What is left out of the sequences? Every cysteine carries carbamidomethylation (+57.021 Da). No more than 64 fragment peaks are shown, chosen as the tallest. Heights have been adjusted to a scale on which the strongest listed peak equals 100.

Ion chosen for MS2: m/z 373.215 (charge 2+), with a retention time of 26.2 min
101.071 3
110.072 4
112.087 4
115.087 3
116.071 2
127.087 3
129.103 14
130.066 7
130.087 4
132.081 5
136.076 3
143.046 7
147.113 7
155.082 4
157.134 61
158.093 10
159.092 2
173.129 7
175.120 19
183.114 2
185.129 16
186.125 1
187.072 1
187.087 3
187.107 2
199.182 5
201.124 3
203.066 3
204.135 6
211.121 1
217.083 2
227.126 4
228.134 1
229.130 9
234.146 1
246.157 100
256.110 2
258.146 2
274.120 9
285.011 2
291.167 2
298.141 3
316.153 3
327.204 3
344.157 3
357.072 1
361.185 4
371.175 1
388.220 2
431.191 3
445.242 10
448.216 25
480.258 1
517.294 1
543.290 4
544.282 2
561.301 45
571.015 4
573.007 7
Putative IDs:
#1 ALLSDAR [high]
Modified residues: none
Formula: C31H56N10O11
Intensity explained: 69%
Backbone bonds with an ion: 5 of 6
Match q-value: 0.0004
Protein: Uncharacterized protein TP-0789 domain-containing protein (HMPREF9195_02082, A0AA87NL71)
Precursor neutral mass: 744.415 Da
Interpreted peaks: 175.120 y1, 246.157 y2, 361.185 y3, 448.216 y4, 561.301 y5, 185.129 b2, 158.093 y1-17, 229.130 y2-17, 344.157 y3-17, 431.191 y4-17, 543.290 y5-18, 157.134 a2, 173.129 int. LS-28, 183.114 int. LS-18, 187.072 int. DA, 201.124 int. LS, 203.066 int. SD, 298.141 int. LSD-18, 316.153 int. LSD, 112.087 imm(R-17)

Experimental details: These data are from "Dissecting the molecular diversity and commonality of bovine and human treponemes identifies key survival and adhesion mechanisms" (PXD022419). Sample conditions: material: cell pellet. Proteins were proteolysed with trypsin. For these measurements the instrument was Q Exactive.